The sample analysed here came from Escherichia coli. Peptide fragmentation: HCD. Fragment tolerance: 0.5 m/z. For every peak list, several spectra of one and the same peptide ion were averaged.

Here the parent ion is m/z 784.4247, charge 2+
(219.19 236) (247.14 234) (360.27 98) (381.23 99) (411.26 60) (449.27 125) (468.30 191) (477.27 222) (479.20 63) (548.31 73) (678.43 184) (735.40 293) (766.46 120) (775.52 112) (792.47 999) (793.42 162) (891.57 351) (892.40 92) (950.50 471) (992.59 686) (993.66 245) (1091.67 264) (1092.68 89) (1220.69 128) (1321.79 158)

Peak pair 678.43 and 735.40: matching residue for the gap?
The step is 56.97; glycine (G) has residue mass 57.02 and matches it.

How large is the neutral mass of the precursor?
1566.835 Da, found by subtracting 1.00728 from the m/z and multiplying the difference by 2.

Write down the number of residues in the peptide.
It has 15 residues.

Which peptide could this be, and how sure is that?
VFTEVTVGGPL[+6.0201]SNNK (99%)

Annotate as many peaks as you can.
- a2, 219.19
- b2, 247.14
- a4, 449.27
- b4, 477.27
- a5, 548.31
- y6, 678.43
- y7, 735.40
- precursor-H2O++, 775.52
- y8, 792.47
- y8 isotope, 793.42
- y9, 891.57
- y9 isotope, 892.40
- y10, 992.59
- y10 isotope, 993.66
- y11, 1091.67
- y11 isotope, 1092.68
- y12, 1220.69
- y13, 1321.79

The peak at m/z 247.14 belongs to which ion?
The peak at m/z 247.14 belongs to b2, i.e. the first 2 residues (VF), charge 1+.